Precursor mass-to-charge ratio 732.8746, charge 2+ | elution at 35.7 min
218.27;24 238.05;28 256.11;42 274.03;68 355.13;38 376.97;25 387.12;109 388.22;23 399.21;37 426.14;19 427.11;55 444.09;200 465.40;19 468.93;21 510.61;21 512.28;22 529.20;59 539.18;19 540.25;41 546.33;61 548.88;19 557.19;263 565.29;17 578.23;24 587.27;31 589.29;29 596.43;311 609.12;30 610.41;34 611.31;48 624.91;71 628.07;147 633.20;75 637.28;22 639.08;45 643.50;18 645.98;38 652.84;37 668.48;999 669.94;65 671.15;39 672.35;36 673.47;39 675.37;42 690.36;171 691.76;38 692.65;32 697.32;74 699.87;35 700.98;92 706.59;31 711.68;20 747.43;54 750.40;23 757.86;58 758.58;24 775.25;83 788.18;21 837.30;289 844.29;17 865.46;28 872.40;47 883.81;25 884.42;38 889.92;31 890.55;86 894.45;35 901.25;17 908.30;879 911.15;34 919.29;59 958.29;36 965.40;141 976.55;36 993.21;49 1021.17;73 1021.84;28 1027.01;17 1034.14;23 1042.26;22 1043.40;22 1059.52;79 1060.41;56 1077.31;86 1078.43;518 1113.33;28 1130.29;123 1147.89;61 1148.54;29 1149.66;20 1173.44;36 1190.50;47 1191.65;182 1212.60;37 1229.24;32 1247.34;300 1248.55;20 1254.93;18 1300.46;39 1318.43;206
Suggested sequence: (cam)-SEIGIAM(ox)GSGTAVAK
Certainty: 65%
Runners-up: SE(cam)IGIAM(ox)GSGTAVAK (confidence 10%)
Measured neutral mass: 1463.735 Da
Peak identities for the leading candidate:
- b2, 274.03
- b3, 387.12
- b4-H2O, 426.14
- b4, 444.09
- b5-H2O, 539.18
- y6, 546.33
- b5, 557.19
- y13^2, 596.43
- b6, 628.07
- y7, 633.20
- y8, 690.36
- b7, 775.25
- y9, 837.30
- b9-H2O, 901.25
- y10, 908.30
- b9, 919.29
- b10-H2O, 958.29
- b11, 1077.31
- y12, 1078.43
- b12-H2O, 1130.29
- b12, 1148.54
- b12 13C, 1149.66
- y13-H2O, 1173.44
- y13, 1191.65
- b13, 1247.34
- b14-H2O, 1300.46
- b14, 1318.43

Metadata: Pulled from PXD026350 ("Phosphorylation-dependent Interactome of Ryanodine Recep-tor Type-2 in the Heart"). Sample organism: Mus musculus. The study maps proteins that bind the cardiac ryanodine receptor RyR2 in mouse ventricles and asks how phosphorylation at serine 2814 changes these interactions. Wild-type ventricular lysates were pulled down with anti-RyR2 antibody, IgG isotype control or beads only. Parallel anti-RyR2 pull-downs were done from wild-type, S2814A (non-phosphorylatable) and S2814D (phosphomimetic) knock-in mice. Experimental condition: material: heart ventricle lysate. Proteins were subjected to digestion with trypsin. Setup: LTQ Orbitrap Discovery, CID. Low-resolution MS/MS; allow 0.5 m/z on fragment masses.